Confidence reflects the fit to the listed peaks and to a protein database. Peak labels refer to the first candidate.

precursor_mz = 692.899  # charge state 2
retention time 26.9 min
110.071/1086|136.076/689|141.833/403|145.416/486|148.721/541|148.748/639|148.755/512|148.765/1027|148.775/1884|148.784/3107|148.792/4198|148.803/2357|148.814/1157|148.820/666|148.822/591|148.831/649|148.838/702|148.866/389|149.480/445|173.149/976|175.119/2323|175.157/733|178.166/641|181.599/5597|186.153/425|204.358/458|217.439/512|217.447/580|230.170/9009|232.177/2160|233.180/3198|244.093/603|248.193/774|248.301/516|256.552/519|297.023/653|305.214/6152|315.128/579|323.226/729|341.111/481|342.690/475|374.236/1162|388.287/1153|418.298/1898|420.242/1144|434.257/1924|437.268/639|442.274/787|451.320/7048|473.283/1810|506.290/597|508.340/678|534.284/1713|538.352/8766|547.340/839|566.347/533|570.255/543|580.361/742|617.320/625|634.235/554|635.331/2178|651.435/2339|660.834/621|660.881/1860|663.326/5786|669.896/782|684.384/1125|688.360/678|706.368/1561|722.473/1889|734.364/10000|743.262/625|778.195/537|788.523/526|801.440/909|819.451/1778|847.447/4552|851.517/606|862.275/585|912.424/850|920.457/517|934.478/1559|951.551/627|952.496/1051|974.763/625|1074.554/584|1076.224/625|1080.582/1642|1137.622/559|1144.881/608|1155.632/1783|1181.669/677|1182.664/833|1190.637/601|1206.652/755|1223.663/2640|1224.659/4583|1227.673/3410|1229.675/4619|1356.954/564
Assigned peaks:
| m/z | ion |
|---|---|
| 451.32 | y1 +K(tmtpro) |
| 538.35 | y2 +S |
| 651.44 | y3 +I |
| 722.47 | y4 +A |
| 851.52 | y5 +E |
| 420.24 | b1 +(tmtpro)-S(fo) |
| 534.28 | b2 +N |
| 663.33 | b3 +E |
| 734.36 | b4 +A |
| 847.45 | b5 +I |
| 934.48 | b6 +S |
| 506.29 | a2 |
| 635.33 | a3 |
| 706.37 | a4 |
| 819.45 | a5 |
| 684.38 | parent-NH3 2+ |
| 315.13 | internal NEA |
| 305.21 | intact tag |
Leading candidate: (tmtpro)-S(fo)NEAISK(tmtpro)
How sure: probable
Modifications: a TMTpro tag on the N-terminus, formylation on S1 and a TMTpro tag on K7
Elemental formula: C47[13C]14H103N11[15N]4O20
Intensity explained: 37%
Cleavages seen: 6 of 6
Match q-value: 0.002
Protein match: 2-hydroxyacyl-CoA lyase 1 (Hacl1, Q9QXE0)
Protein positions: 362-368
Residues the ladder does not order: none

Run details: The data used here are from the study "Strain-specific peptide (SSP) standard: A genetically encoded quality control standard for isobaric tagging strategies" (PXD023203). Biological source: Mus musculus. Conditions of this sample: material: liver; mixed channels: liver from 8 mouse strains (129S1/SvImJ, A/J, C57BL/6J, CAST/EiJ, NOD/ShiLtJ, NZO/HlLtJ, PWK/PhJ, WSB/EiJ). The sample was digested using trypsin. Acquired on Orbitrap Eclipse with HCD.